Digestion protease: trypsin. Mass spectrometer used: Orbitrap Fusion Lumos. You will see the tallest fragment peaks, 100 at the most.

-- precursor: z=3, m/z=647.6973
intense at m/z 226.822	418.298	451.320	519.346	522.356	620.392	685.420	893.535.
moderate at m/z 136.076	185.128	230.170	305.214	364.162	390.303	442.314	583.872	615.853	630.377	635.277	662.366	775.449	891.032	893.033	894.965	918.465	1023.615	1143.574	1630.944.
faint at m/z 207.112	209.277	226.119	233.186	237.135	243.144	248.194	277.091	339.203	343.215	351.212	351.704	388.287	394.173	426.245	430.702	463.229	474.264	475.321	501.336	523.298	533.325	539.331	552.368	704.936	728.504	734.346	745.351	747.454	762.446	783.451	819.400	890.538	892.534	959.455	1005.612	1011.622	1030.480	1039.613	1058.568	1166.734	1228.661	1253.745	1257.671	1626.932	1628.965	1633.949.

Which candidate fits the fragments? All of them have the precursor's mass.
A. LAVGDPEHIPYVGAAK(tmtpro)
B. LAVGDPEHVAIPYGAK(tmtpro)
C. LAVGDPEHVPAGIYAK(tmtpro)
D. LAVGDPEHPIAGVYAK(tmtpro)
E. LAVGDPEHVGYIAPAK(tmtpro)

Option: C; peptide: LAVGDPEHVPAGIYAK(tmtpro).

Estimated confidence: very high, 99%
Ions assigned:
136.076  imm. Y
185.128  b2
226.119  internal PAG
305.214  intact tag
339.203  internal PAGI
343.215  y3^2+
364.162  internal PEH
451.320  y1
463.229  internal PEHV
522.356  y2
630.377  y9^2+
685.420  y3
819.400  b8
918.465  b9
1023.615  y7
1143.574  b12